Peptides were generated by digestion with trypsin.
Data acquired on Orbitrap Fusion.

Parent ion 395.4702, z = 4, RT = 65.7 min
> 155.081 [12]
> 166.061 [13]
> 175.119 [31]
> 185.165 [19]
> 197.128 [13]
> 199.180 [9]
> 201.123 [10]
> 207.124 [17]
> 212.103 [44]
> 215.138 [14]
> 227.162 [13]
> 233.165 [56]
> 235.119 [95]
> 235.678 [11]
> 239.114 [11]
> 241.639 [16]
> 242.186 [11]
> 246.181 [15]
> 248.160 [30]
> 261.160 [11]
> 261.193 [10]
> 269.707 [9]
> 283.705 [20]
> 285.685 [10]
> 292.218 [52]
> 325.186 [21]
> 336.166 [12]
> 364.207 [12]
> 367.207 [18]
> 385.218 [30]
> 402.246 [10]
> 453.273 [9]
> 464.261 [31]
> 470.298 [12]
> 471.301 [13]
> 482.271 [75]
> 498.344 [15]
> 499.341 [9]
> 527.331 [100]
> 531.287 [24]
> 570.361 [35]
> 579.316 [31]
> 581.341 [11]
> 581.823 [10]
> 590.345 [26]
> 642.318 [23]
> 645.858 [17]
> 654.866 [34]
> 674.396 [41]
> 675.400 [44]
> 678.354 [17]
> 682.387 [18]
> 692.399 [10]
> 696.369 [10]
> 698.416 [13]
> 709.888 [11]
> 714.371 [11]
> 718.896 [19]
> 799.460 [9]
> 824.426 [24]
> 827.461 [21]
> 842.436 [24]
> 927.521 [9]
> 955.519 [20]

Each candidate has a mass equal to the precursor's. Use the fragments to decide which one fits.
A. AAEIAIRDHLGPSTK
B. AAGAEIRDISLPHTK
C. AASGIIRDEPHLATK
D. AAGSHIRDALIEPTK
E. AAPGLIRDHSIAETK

AAGAEIRDISLPHTK, choice B. The counts of b and y ions that match are 3 for A, 8 for B, 2 for C, 2 for D and 2 for E.

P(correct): 99%
Fragment annotation:
241.639: y4++
248.160: y2
336.166: internal PHT
367.207: y3-H2O
385.218: y3
464.261: y4-H2O
482.271: y4
581.341: y10-H2O++
590.345: y10++
645.858: y11-H2O++
654.866: y11++
682.387: y6
709.888: y13-H2O++
718.896: y13++